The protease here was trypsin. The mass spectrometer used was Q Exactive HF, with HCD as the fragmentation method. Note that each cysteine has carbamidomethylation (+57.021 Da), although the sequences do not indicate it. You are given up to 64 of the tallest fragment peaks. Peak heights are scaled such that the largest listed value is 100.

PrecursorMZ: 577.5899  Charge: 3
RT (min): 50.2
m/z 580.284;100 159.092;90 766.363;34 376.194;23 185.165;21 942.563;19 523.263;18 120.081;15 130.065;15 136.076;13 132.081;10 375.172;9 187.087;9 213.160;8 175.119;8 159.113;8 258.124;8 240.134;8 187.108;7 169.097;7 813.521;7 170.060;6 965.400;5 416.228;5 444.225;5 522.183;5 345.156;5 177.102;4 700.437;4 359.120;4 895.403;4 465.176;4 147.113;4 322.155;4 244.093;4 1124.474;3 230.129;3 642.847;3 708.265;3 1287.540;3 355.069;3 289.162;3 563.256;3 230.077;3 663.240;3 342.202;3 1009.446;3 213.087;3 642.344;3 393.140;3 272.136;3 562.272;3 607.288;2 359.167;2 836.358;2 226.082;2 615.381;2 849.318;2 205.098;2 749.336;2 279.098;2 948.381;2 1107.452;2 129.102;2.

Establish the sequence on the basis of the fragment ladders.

The precursor m/z of 577.5899 at charge 3+ translates to a neutral mass of 1729.748 Da.

Take water plus a proton (19.018) as the start and read the y series from the C-terminus:
y1 175.119: +156.101 = R
y2 289.162: +114.043 = N
y3 376.194: +87.032 = S
y4 523.263: +147.069 = F
y5 580.284: +57.021 = G
y6 766.363: +186.079 = W
y7 895.403: +129.040 = E
y8 1009.446: +114.043 = N
y9 1124.474: +115.028 = D
y10 1287.540: +163.066 = Y
Gap from the last y ion to MH+: 443.22 = a stretch of undetermined residues

b series, reading in from the N-terminus, initial value a proton (1.007):
b2 187.108: +186.101 = a gap that fits S + V (order open)
b4 444.225: +257.117 = a gap that fits A + W, or E + Q (order open)
b5 607.288: +163.063 = Y
b7 836.358: +229.070 = a gap that fits D + N (order open)
b8 965.400: +129.042 = E

That gives <gap 186.101><gap 257.117>YDNEWGFSNR; these steps do not settle the rest.

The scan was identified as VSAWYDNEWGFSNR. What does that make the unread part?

The gap of 186.101 is VS, calculated 186.100.
The gap of 257.117 is AW, calculated 257.116.
Calculated mass 1729.748 Da; observed 1729.748 Da.

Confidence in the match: high
Assignments: 580.284 y5 | 159.092 Imm-W | 766.363 y6 | 376.194 y3 | 523.263 y4 | 120.081 Imm-F | 136.076 Imm-Y | 375.172 y6-NH3++ | 175.119 y1 | 159.113 a2 | 258.124 internal AW | 240.134 b3-H2O | 187.108 b2 | 169.097 b2-H2O | 965.400 b8 | 416.228 a4 | 444.225 b4 | 522.183 internal YDNE | 345.156 internal SAW | 177.102 internal GF-CO | 359.120 internal DNE | 895.403 y7 | 465.176 internal WYD | 244.093 internal NE | 1124.474 y9 | 230.129 internal AW-CO | 1287.540 y10 | 289.162 y2 | 563.256 y5-NH3 | 230.077 internal DN | 1009.446 y8 | 393.140 internal YDN | 272.136 y2-NH3 | 562.272 y5-H2O | 607.288 b5 | 359.167 y3-NH3 | 836.358 b7 | 226.082 internal NE-H2O | 205.098 internal GF | 749.336 y6-NH3 | 279.098 internal YD | 948.381 b8-NH3 | 1107.452 y9-NH3
Likely co-fragmented peptide: LVELNLQVVK/2 at m/z 577.86, with 147.113 y1 | 213.160 b2 | 342.202 b3 | 700.437 y6 | 813.521 y7 | 942.563 y8